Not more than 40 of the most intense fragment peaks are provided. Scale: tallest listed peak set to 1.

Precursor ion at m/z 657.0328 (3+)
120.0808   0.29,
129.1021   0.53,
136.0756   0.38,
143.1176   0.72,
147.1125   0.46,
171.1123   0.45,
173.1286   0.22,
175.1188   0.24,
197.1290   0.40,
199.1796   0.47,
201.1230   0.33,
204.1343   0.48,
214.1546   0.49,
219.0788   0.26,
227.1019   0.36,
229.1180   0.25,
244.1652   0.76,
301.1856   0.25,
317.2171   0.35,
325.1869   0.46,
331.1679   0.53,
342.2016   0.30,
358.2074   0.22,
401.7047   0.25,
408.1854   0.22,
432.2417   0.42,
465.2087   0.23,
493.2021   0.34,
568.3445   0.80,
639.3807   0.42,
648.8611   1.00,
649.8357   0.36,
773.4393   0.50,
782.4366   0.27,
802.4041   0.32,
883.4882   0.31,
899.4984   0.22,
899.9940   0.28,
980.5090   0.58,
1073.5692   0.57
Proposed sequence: VAAADVKQLGGSVELVDIGK
Match probability: 0.90
Alternatives: VAPEEHPILLTEAPLNPK as its M+1 isotope - 0.05
Different peptides fit this precursor.
Modifications: none; Theoretical neutral mass: 1968.0892 Da; Explained intensity: 42%; Protein: Cytosolic non-specific dipeptidase (CNDP2, Q96KP4); Taxon: Homo sapiens
Fragment matches, taking the likeliest candidate: {"129.10": "y(1)-H2O", "143.12": "a(2)", "147.11": "y(1)", "171.11": "b(2)", "204.13": "y(2)", "214.15": "a(3)", "317.22": "y(3)", "342.20": "int. VEL", "432.24": "y(4)", "648.86": "y(13)-H2O++", "773.44": "y(7)", "883.49": "b(18)++", "899.99": "y(18)++", "1073.57": "y(11)"}

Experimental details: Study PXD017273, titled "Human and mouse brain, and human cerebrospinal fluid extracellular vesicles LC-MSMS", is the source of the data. The study's record names Homo sapiens and Mus musculus. CSF EVs isolated with MagCapture Exosome Isolation Kit PS; short SDS-PAGE run, in-gel trypsin digestion; NanoAcquity nanoLC on Magic C18AQ, 60 min gradient; Q Exactive positive ESI, top-10 DDA HCD. The sample: material: cerebrospinal fluid extracellular vesicles; extract: phosphatidylserine affinity capture (MagCapture), in-gel digestion. Protease for the digest: trypsin. The instrument was Q Exactive HF, and the fragmentation method was HCD.